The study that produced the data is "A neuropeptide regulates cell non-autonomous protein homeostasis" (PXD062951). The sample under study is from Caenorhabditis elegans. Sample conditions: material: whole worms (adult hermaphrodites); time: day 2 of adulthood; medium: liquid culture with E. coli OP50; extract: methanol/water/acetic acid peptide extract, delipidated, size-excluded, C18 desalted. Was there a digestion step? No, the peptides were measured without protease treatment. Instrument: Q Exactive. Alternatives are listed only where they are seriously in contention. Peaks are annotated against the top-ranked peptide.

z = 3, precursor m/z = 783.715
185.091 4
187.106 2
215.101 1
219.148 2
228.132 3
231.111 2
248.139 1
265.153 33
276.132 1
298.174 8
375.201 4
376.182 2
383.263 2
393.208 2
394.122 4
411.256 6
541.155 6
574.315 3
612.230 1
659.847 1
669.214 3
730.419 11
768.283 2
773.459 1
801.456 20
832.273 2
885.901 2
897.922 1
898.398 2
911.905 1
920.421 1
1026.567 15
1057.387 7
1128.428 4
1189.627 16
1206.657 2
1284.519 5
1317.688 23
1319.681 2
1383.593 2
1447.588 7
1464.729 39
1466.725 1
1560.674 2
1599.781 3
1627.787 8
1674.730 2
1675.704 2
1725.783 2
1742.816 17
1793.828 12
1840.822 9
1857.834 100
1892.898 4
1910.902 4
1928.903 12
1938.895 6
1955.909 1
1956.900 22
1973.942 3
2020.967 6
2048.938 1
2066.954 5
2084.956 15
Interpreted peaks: 265.153 -> y2 +FV | 393.208 -> y3 +Q | 185.091 -> b2 +SP | 298.174 -> b3 +L | 411.256 -> b4 +L | 574.315 -> b5 +Y | 730.419 -> b6 +R | 801.456 -> b7 +A | 1026.567 -> b9 +PQ | 1189.627 -> b10 +Y | 1317.688 -> b11 +Q | 1464.729 -> b12 +M[Oxidation] | 1627.787 -> b13 +Y | 1742.816 -> b14 +D | 1857.834 -> b15 +D | 1956.900 -> b16 +V | 2084.956 -> b17 +Q | 375.201 -> y3-H2O | 376.182 -> y3-NH3 | 1725.783 -> b14-NH3 | 1793.828 -> b15-CH4SO | 1840.822 -> b15-NH3 | 920.421 -> b15-H2O(2+) | 1892.898 -> b16-CH4SO | 1938.895 -> b16-H2O | 2020.967 -> b17-CH4SO | 2066.954 -> b17-H2O | 383.263 -> a4 | 773.459 -> a7 | 1599.781 -> a13 | 1928.903 -> a16 | 187.106 -> int(DV-CO) | 215.101 -> int(DV) | 228.132 -> int(VQ) | 248.139 -> int(QF-CO) | 276.132 -> int(QF) | 394.122 -> int(YDD) | 541.155 -> int(M[Oxidation]YDD)
Rank 1: SPLLYRAPQYQM[Oxidation]YDDVQFV
Posterior probability: 0.99
Modifications: oxidation on M12 | Elemental formula: C108H157N25O32S | Calculated mass: 2348.1147 Da | Share of listed intensity explained: 87% | Bonds covered: 15 of 18 | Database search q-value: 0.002 | Protein match: Pigment dispersing factor homolog pdf-1 (pdf-1, G8JYC6) | Species: Caenorhabditis elegans | Precursor neutral mass: 2348.123 Da | Order taken from the database: S1-P2, P8-Q9, F18-V19